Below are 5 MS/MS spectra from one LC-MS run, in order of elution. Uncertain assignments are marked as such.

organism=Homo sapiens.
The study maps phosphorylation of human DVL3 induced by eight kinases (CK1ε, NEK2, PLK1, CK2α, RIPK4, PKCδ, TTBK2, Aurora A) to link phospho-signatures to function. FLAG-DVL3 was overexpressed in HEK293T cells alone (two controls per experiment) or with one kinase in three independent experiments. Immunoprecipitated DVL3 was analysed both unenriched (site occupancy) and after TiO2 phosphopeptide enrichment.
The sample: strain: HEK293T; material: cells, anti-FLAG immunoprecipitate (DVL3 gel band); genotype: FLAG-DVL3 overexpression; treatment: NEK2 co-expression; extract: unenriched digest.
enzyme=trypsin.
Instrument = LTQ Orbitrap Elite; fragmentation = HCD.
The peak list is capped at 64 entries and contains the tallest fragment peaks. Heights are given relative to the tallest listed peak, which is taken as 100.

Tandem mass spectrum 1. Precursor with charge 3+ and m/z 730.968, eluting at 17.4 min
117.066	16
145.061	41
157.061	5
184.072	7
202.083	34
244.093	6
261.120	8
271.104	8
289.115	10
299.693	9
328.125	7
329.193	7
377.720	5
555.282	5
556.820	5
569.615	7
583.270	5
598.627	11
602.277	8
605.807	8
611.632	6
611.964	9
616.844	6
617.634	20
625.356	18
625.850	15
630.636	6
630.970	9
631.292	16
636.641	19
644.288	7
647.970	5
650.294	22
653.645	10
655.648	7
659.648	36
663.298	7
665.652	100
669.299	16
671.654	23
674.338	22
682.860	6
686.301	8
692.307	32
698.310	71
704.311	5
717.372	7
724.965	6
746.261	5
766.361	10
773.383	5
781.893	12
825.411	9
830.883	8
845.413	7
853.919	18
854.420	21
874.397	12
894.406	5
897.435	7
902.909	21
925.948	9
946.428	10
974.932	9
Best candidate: SGGSGSES[Phospho]DHTTRSS[Phospho]LRGPR (prob. 45%) / SGGSGSES[Phospho]DHTTRS[Phospho]SLRGPR (prob. 30%) / SGGSGSES[Phospho]DHTT[Phospho]RSSLRGPR (prob. 15%)
The peaks do not settle the modification site.
Protein's organism: Homo sapiens; Observed mass: 2189.882 Da
What each peak is for the leading candidate: 117.066 [a2], 145.061 [b2], 184.072 [b3-18], 202.083 [b3], 261.120 [a4], 271.104 [b4-18], 289.115 [b4], 299.693 [y5^2], 328.125 [b5-18], 329.193 [y3], 377.720 [y7-98^2], 555.282 [y9^2], 556.820 [y10-98^2], 605.807 [y10^2], 674.338 [y11^2], 682.860 [y12-98^2], 698.310 [prec-98^3], 724.965 [prec-18^3], 746.261 [b9-98], 766.361 [y13-98^2], 830.883 [y14-98^2], 874.397 [y15-98^2], 902.909 [y16-98^2], 946.428 [y17-98^2], 974.932 [y18-98^2]

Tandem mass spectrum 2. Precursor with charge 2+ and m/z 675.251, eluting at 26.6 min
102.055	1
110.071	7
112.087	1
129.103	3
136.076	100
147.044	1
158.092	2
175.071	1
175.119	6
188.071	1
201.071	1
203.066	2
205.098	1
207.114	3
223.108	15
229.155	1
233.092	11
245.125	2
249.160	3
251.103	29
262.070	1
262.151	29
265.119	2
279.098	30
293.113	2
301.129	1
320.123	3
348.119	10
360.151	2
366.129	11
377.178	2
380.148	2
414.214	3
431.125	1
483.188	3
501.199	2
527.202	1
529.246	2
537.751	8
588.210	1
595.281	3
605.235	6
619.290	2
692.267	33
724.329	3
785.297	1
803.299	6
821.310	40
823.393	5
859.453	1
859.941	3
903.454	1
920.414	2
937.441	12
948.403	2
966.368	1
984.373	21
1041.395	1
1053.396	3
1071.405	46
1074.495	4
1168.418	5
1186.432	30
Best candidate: YDSYESC[+125.0477]DSR (prob. 90%)
Protein's organism: Homo sapiens; Observed mass: 1348.487 Da
What each peak is: 102.055 [imm. E], 112.087 [imm. R-17], 136.076 [imm. Y], 158.092 [y1-17], 175.071 [DS-28 internal], 175.119 [y1], 203.066 [DS internal], 245.125 [y2-17], 251.103 [a2], 262.151 [y2], 265.119 [YE-28 internal], 279.098 [b2], 293.113 [YE internal], 348.119 [b3-18], 360.151 [y3-17], 366.129 [b3], 377.178 [y3], 380.148 [SYE internal], 431.125 [SC[+125.0477]D internal], 527.202 [y8-18^2], 588.210 [y4-17], 605.235 [y4], 692.267 [y5], 803.299 [y6-18], 821.310 [y6], 966.368 [y7-18], 984.373 [y7], 1053.396 [y8-18], 1071.405 [y8], 1168.418 [y9-18], 1186.432 [y9]

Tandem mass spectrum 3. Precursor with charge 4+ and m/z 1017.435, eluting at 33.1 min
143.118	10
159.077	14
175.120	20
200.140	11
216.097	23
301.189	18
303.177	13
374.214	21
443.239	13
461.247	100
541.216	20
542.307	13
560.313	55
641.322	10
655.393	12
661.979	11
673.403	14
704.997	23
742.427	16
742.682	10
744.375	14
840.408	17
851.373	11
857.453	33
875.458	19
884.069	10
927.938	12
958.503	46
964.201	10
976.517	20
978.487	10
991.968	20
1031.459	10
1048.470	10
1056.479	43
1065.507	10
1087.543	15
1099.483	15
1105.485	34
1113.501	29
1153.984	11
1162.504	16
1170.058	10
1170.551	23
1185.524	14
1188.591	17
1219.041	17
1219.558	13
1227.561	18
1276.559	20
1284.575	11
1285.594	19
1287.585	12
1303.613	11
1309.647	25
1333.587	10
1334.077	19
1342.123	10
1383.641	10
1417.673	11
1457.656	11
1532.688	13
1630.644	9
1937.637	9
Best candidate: TGGIGDSRPPSFHPHAGGGS[Phospho]QENLDNDTETDSLVS[Phospho]AQR (prob. 60%) / TGGIGDSRPPSFHPHAGGGS[Phospho]QENLDNDTETDS[Phospho]LVSAQR (prob. 25%)
The peaks do not settle the modification site.
Protein's organism: Homo sapiens; Observed mass: 4065.711 Da
What each peak is for the leading candidate: 159.077 [b2], 175.120 [y1], 216.097 [b3], 303.177 [y2], 374.214 [y3], 443.239 [y4-98], 541.216 [y4], 542.307 [y5-98], 655.393 [y6-98], 742.427 [y7-98], 744.375 [b8], 840.408 [y7], 851.373 [b25^3], 857.453 [y8-98], 927.938 [b20-98^2], 958.503 [y9-98], 991.968 [b21-98^2], 1056.479 [y9], 1087.543 [y10-98], 1105.485 [b22^2], 1113.501 [b23-98^2], 1153.984 [b23-17^2], 1162.504 [b23^2], 1170.058 [b24-98^2], 1170.551 [b24-98^2 iso1], 1185.524 [y10], 1188.591 [y11-98], 1219.041 [b24^2], 1227.561 [b25-98^2], 1276.559 [b25^2], 1284.575 [b26-98^2], 1303.613 [y12-98], 1309.647 [b13], 1333.587 [b26^2], 1334.077 [b26^2 iso1], 1342.123 [b27-98^2], 1417.673 [y13-98], 1532.688 [y14-98], 1630.644 [y14]

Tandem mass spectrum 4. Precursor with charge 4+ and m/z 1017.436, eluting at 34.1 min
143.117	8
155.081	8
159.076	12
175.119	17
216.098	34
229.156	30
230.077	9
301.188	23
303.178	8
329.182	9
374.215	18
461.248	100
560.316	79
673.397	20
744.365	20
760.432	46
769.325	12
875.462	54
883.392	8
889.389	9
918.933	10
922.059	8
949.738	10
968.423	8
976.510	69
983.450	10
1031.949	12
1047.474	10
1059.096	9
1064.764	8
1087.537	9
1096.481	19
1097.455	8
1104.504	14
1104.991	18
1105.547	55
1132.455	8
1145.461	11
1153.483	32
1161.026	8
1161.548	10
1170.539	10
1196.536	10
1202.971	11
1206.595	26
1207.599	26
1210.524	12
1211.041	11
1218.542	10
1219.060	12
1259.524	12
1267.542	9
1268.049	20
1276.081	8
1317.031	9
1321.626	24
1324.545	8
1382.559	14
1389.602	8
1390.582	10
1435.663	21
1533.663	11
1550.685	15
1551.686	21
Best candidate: TGGIGDSRPPS[Phospho]FHPHAGGGS[Phospho]QENLDNDTETDSLVSAQR (prob. 90%) / TGGIGDS[Phospho]RPPSFHPHAGGGS[Phospho]QENLDNDTETDSLVSAQR (prob. 5%)
The peaks do not settle the modification site.
Elemental formula: C160H250N52O69P2; Monoisotopic mass: 4065.7127 Da; Protein's organism: Homo sapiens; Observed mass: 4065.715 Da; Residues the ladder does not order: T1-G2, G5-R8, P9-H13, P14-E22, N23-L24
What each peak is for the leading candidate: 159.076 [b2], 175.119 [y1], 216.098 [b3], 230.077 [DN internal], 301.188 [a4], 303.178 [y2], 329.182 [b4], 374.215 [y3], 461.248 [y4], 560.316 [y5], 673.397 [y6], 744.365 [b8], 760.432 [y7], 875.462 [y8], 976.510 [y9], 1031.949 [b21-98^2], 1064.764 [b30^3], 1087.537 [y10-18], 1096.481 [b22-98^2], 1105.547 [y10], 1145.461 [b22^2], 1153.483 [b23-98^2], 1206.595 [y11], 1207.599 [y11 iso1], 1267.542 [b25-98^2], 1268.049 [b25-98^2 iso1], 1321.626 [y12], 1389.602 [b13], 1435.663 [y13], 1533.663 [y14-17], 1550.685 [y14], 1551.686 [y14 iso1]

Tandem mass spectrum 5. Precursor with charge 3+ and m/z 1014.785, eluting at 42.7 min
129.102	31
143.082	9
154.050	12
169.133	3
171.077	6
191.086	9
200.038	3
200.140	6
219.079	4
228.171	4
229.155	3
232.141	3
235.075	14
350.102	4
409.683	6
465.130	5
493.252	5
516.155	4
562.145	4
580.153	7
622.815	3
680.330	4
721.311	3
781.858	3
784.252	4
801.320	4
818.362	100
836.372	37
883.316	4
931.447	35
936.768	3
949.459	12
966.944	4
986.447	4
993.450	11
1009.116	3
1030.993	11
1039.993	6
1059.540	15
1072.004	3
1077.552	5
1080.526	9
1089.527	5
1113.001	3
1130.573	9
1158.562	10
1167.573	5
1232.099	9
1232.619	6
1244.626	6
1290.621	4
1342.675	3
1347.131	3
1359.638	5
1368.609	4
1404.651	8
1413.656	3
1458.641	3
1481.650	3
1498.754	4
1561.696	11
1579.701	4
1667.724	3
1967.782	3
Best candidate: SM[+15.9949]DDDFGVVKEEISDDNAKLPC[+125.0477]FNGR (prob. 90%)
Protein's organism: Homo sapiens; Observed mass: 3041.333 Da
What each peak is: 171.077 [b2-64], 200.140 [AK internal], 228.171 [VK internal], 232.141 [y2], 235.075 [b2], 350.102 [b3], 409.683 [y6^2], 465.130 [b4], 493.252 [y4], 516.155 [b5-64], 562.145 [b5-18], 580.153 [b5], 622.815 [y10^2], 680.330 [y11^2], 721.311 [y5], 784.252 [b7], 818.362 [y6], 883.316 [b8], 931.447 [y7], 936.768 [y24^3], 966.944 [y16^2], 993.450 [prec-64^3], 1009.116 [prec-17^3], 1030.993 [y17^2], 1059.540 [y8], 1072.004 [y18-17^2], 1080.526 [y18^2], 1113.001 [b20^2], 1130.573 [y9], 1158.562 [y20^2], 1232.099 [y21^2], 1244.626 [y10], 1347.131 [y23^2], 1359.638 [y11], 1404.651 [y24^2], 1481.650 [b13], 1561.696 [y13]